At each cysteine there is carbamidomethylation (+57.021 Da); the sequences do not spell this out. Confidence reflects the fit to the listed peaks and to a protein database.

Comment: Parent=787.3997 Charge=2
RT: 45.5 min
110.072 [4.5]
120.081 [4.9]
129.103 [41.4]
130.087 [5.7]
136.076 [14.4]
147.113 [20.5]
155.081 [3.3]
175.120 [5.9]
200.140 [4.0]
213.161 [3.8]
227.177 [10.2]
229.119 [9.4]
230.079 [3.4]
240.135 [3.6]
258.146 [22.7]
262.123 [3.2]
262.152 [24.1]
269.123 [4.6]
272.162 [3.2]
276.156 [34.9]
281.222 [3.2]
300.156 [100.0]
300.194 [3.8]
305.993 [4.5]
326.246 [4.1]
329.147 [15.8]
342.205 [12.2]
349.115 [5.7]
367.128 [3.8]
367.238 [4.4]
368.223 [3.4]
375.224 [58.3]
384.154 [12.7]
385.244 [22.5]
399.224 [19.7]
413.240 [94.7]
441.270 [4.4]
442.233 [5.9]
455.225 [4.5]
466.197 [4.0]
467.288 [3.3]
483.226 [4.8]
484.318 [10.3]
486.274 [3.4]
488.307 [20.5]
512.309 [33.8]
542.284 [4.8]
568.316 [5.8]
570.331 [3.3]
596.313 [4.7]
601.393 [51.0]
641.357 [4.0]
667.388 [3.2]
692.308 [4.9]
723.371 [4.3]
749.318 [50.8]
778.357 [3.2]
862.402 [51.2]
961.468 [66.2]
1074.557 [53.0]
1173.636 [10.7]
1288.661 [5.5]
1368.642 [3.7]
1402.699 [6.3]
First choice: (carb)-KNDVIVLGNSNDSR
Confidence in the match: very low
Not ruled out: (carb)-KNDVLVLGNSNDSR [very low]; K(carb)NDVIVLGNSNDSR [very low]
Ion assignments for the leading candidate:
175.120	y1
262.152	y2
269.123	b2-17
326.246	int(IVL)
329.147	int(NDV)
384.154	b3-17
413.240	b7^2
442.233	int(NDVI)
483.226	b4-17
542.284	b10^2
596.313	b5-17
692.308	y6
749.318	y7
862.402	y8
961.468	y9
1074.557	y10
1173.636	y11
1288.661	y12
1402.699	y13

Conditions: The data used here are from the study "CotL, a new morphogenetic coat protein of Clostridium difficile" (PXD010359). The analysed material came from Clostridioides difficile 630. Proteins were cut into peptides with trypsin. Instrument: Q Exactive HF, HCD.